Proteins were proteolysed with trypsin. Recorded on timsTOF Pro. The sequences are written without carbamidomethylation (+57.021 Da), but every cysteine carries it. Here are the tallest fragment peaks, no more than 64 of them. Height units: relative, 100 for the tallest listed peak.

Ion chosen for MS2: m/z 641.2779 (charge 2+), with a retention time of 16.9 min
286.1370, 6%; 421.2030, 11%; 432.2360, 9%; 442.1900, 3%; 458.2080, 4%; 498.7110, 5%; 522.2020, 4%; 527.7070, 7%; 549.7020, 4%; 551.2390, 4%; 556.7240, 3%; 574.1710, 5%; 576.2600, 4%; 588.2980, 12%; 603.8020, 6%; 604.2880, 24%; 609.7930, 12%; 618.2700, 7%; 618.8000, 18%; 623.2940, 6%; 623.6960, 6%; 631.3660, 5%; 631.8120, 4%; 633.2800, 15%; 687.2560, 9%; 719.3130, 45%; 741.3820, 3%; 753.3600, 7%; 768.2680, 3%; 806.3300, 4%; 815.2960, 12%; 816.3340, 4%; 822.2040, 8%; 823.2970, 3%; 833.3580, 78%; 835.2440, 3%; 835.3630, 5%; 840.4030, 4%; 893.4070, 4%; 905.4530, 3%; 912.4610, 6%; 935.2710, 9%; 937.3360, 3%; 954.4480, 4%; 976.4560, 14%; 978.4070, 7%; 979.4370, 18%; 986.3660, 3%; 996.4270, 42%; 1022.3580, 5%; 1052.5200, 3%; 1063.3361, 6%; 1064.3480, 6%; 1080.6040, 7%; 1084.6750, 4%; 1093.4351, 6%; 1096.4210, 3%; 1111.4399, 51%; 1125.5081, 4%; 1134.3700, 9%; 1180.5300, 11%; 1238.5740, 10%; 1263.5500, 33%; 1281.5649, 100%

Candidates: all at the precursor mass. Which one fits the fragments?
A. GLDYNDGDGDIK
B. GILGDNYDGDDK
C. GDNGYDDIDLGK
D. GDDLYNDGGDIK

A, that is, GLDYNDGDGDIK.

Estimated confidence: 0.99
Annotated peaks: b(3) = 286.1370 | y(4) = 432.2360 | y(9)^2 = 498.7110 | y(6) = 604.2880 | y(7) = 719.3130 | y(8)-17 = 816.3340 | y(8) = 833.3580 | y(9)-18 = 978.4070 | y(9) = 996.4270 | b(10) = 1022.3580 | y(10)-18 = 1093.4351 | y(10) = 1111.4399